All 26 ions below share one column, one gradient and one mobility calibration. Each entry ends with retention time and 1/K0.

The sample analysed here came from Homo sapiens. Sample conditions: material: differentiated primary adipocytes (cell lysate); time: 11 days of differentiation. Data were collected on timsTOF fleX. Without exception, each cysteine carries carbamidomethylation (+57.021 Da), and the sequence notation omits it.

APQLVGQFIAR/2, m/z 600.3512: 38.9 min, 1/K0 0.902
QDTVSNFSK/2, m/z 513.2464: 6.3 min, 1/K0 0.818
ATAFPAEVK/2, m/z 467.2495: 13.6 min, 1/K0 0.791
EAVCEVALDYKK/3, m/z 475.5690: 18.9 min, 1/K0 0.768
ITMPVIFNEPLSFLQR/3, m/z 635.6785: 79.9 min, 1/K0 0.810
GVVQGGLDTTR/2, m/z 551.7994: 7.7 min, 1/K0 0.858
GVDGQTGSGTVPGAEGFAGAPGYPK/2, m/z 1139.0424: 31.6 min, 1/K0 1.181
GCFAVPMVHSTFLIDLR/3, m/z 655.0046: 66.8 min, 1/K0 0.849
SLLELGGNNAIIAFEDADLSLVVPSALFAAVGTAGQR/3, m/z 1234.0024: 81.2 min, 1/K0 1.213
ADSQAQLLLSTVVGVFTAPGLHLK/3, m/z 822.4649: 80.6 min, 1/K0 0.955
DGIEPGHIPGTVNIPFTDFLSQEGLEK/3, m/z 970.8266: 77.8 min, 1/K0 0.982
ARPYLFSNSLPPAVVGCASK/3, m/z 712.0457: 44.5 min, 1/K0 0.883
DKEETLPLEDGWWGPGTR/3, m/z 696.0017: 54.7 min, 1/K0 0.841
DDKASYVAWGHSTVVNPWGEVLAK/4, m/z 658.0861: 55.1 min, 1/K0 0.893
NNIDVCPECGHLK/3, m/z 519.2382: 11.7 min, 1/K0 0.790
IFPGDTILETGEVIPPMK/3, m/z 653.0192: 63.9 min, 1/K0 0.869
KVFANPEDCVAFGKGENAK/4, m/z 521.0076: 19.6 min, 1/K0 0.837
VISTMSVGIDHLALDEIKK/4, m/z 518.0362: 45.1 min, 1/K0 0.803
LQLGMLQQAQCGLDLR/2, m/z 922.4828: 56.0 min, 1/K0 1.105
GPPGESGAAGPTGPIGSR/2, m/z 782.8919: 9.3 min, 1/K0 0.975
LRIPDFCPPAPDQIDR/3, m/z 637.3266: 45.8 min, 1/K0 0.781
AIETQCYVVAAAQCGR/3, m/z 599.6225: 29.7 min, 1/K0 0.866
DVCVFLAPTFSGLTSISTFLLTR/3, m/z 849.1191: 81.4 min, 1/K0 1.018
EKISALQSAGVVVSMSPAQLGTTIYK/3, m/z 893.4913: 56.1 min, 1/K0 0.982
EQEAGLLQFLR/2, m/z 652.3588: 63.2 min, 1/K0 0.924
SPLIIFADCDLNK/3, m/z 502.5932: 54.5 min, 1/K0 0.760